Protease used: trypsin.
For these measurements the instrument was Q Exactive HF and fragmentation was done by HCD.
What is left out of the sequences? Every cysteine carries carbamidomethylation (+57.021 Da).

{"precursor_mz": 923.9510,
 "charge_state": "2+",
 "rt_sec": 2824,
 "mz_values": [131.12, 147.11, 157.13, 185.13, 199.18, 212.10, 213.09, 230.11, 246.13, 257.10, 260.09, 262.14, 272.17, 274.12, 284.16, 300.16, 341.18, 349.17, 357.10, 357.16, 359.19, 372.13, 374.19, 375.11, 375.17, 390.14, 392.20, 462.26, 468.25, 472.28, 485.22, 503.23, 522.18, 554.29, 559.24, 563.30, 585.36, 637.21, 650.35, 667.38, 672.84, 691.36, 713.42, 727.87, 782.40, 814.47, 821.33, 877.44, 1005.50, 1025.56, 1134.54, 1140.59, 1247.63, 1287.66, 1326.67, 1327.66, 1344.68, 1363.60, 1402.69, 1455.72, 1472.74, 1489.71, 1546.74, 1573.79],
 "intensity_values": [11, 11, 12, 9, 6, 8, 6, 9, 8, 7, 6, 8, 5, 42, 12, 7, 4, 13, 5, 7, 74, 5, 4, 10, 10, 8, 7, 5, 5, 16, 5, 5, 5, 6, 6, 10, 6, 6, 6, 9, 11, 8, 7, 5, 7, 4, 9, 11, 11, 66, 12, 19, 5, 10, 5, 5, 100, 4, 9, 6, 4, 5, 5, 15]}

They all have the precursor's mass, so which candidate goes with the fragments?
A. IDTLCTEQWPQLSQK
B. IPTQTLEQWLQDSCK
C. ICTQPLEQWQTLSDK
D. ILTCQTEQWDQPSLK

C (ICTQPLEQWQTLSDK). b and y ions with a match: 1 for A, 1 for B, 17 for C and 1 for D.

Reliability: 99%
Annotation: 147.11 -> y1, 262.14 -> y2, 349.17 -> y3, 462.26 -> y4, 563.30 -> y5, 691.36 -> y6, 877.44 -> y7, 1005.50 -> y8, 1134.54 -> y9, 1247.63 -> y10, 1344.68 -> y11, 672.84 -> y11(2+), 1472.74 -> y12, 1573.79 -> y13, 274.12 -> b2, 375.17 -> b3, 503.23 -> b4, 1326.67 -> y11-18, 1327.66 -> y11-17, 1455.72 -> y12-17, 727.87 -> y12-18(2+), 357.16 -> b3-18, 485.22 -> b4-18, 246.13 -> a2, 212.10 -> int TQ-18, 230.11 -> int TQ, 372.13 -> int CTQ-18, 390.14 -> int CTQ, 468.25 -> int QPLE